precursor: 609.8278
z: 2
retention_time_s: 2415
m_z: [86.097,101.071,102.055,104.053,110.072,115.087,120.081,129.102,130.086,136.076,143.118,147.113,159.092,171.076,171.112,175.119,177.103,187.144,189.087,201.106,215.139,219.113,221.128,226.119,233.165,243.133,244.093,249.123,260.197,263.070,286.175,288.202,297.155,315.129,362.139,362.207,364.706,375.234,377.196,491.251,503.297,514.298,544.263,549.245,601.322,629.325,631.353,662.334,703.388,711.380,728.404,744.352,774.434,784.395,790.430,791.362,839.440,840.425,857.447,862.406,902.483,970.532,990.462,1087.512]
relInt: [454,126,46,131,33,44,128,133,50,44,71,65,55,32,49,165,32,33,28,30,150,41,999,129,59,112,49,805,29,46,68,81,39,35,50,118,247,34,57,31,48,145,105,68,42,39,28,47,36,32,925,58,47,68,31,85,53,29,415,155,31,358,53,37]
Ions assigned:
m/z 175.119: y1 +R
m/z 288.202: y2 +I
m/z 375.234: y3 +S
m/z 503.297: y4 +Q
m/z 631.353: y5 +Q
m/z 728.404: y6 +P
m/z 364.706: y6++
m/z 857.447: y7 +E
m/z 970.532: y8 +I
m/z 249.123: b2 +TF
m/z 362.207: b3 +I
m/z 491.251: b4 +E
m/z 711.380: y6-NH3
m/z 839.440: y7-H2O
m/z 840.425: y7-NH3
m/z 221.128: a2
m/z 215.139: int. IE-CO
m/z 226.119: int. PQ
m/z 243.133: int. IE
m/z 86.097: imm L/I
m/z 101.071: imm Q
m/z 102.055: imm E
m/z 120.081: imm F
Assignment: TFIEPQQSIR
Confidence in the match: secure
Error: +0.5 ppm; Share of listed intensity explained: 70%; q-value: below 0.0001; Protein match: Amidophosphoribosyltransferase (purF, Q1DDB0); Location: 331-340; Protein's organism: Myxococcus xanthus

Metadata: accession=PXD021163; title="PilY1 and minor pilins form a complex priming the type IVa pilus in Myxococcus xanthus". The sample comes from Myxococcus xanthus DK 1622. Cells lysed in 2% SLS at 95 °C, reduced (TCEP), alkylated (iodoacetamide), acetone precipitated, trypsin digested, C18 desalted; nanoLC C18 120 min gradient on Q Exactive Plus, data-dependent MS/MS, label-free quantification (iBAQ). Sample details: strain: DK1622 derivative. The sample was digested using trypsin.